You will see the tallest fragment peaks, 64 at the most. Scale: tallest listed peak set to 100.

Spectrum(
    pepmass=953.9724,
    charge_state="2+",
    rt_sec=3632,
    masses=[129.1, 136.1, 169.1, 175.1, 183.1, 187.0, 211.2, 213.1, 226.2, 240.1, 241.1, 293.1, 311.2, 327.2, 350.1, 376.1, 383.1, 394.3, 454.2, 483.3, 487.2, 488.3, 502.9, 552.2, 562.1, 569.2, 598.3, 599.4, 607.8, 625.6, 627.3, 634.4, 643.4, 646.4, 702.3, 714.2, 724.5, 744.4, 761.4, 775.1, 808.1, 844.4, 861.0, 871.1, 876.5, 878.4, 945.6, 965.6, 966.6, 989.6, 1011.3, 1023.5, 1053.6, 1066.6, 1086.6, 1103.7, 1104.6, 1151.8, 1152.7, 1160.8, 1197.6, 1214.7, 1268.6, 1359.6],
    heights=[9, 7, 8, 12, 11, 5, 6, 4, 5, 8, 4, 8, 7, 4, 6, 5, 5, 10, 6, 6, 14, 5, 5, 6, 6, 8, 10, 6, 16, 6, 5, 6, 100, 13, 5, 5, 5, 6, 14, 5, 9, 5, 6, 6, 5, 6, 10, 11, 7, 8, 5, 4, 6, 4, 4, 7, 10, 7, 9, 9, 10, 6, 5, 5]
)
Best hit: YETIDAPQIDDLMARR, probability 0.99
Formula: C81H131N23O28S
Calculated monoisotopic mass: 1905.9255 Da
Cleavages seen: 9 of 15
Order not fixed by the main ion series: Y1-E2, I4-D5, P7-Q8, L12-R15
Peak assignments:
175.1 → y1
293.1 → b2
376.1 → b3-18
394.3 → b3
607.8 → y10^2+
643.4 → y11^2+
646.4 → y5
744.4 → y6-17
761.4 → y6
808.1 → y14^2+
876.5 → y7
989.6 → y8
1197.6 → y10-17
1214.7 → y10
1268.6 → y11-17

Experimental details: Cleavage enzyme: trypsin. Tandem mass spectra were obtained on Orbitrap Fusion by means of HCD fragmentation. Fragments were measured at unit resolution, so match them within 0.5 m/z.